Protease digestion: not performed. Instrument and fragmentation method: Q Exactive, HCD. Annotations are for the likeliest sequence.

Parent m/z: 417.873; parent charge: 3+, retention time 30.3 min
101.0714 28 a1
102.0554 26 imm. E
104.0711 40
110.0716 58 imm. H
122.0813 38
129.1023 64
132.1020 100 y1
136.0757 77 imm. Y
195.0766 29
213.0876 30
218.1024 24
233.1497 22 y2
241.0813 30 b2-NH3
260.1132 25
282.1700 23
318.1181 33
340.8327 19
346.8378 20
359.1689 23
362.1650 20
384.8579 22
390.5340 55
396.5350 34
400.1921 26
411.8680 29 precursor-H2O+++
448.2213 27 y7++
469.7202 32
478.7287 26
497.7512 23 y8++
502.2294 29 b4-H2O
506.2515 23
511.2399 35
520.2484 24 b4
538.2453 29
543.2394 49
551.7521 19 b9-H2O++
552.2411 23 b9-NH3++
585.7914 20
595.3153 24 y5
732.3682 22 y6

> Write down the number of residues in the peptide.
Its length is 10 residues.

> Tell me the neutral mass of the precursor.
From (m/z − 1.00728) × 3 we get 1250.597 Da.

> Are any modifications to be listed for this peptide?
Yes, modified as follows: oxidation on M8.

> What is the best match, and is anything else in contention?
{"QEVYHKSM[+15.9949]TL": "99%"}

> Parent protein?
Proteasome subunit alpha type-5 (PSMA5, P28066), residues 182 to 191.

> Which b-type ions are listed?
b4.